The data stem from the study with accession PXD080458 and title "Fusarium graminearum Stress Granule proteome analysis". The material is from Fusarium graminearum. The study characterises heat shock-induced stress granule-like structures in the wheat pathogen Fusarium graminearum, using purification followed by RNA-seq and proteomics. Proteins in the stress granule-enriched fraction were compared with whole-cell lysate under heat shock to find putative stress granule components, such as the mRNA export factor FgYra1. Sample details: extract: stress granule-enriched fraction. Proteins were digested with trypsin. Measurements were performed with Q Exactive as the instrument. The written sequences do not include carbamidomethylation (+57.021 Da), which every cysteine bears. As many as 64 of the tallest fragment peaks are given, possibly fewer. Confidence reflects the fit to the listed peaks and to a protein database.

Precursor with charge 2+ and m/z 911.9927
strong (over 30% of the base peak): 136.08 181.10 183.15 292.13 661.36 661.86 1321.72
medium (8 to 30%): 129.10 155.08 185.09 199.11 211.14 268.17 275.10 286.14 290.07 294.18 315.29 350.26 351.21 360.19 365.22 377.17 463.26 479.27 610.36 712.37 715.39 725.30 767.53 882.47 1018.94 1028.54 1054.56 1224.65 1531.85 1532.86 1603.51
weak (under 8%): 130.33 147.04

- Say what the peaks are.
  294.18 is y2 | 365.22 is y3 | 712.37 is y6 | 882.47 is y8 | 1054.56 is y10 | 1224.65 is y12 | 1321.72 is y13 | 661.36 is y13^2+ | 1531.85 is y15 | 292.13 is b2 | 129.10 is y1-H2O | 275.10 is b2-NH3 | 155.08 is int(PG) | 183.15 is int(PL-CO) | 211.14 is int(PL) | 268.17 is int(LPG) | 136.08 is imm(Y) | 661.86 is y13^2+ iso1 | 1532.86 is y15 iso1

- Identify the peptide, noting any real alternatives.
  YQPLPGLTAGLAEFAFK (prob. 99%)